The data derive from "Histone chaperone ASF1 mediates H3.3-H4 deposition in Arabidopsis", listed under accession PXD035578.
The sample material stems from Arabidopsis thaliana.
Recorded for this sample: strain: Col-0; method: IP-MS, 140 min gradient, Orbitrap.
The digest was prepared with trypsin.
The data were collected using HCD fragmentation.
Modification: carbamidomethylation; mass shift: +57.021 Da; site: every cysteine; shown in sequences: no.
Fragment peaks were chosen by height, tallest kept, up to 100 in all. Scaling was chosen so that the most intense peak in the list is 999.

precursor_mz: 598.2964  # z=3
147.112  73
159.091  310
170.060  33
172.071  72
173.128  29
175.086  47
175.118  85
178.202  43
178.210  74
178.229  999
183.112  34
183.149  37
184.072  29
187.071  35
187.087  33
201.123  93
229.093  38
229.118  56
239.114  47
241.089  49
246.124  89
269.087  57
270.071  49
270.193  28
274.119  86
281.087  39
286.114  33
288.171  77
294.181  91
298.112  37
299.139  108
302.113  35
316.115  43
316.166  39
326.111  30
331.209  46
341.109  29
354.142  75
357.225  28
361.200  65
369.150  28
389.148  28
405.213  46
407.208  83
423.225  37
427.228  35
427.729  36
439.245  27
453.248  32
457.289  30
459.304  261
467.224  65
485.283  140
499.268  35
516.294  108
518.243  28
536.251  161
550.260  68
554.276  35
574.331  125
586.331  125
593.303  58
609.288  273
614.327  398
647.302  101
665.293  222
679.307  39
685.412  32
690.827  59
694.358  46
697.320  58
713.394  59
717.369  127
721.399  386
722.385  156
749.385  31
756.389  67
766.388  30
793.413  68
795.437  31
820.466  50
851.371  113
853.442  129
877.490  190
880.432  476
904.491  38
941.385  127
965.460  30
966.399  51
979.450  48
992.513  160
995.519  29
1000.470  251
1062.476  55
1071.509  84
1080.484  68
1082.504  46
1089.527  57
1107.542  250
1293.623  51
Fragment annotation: 147.112 -> y1; 294.181 -> y2; 423.225 -> y3; 609.288 -> y5; 793.413 -> y7; 965.460 -> y9; 1080.484 -> y10; 270.193 -> b2; 357.225 -> b3; 485.283 -> b4; 614.327 -> b5; 713.394 -> b6; 1000.470 -> b9; 1071.509 -> b10; 405.213 -> y3-H2O; 1062.476 -> y10-H2O; 457.289 -> a4; 586.331 -> a5; 316.115 -> int GEE
Likeliest peptide: RISQEVS[+27.9949]GDALGEEFK
Conf.: toss-up
Lower-ranked matches: RLSQEVS[+27.9949]GDALGEEFK (toss-up)
The I/L forms fit the peaks equally well.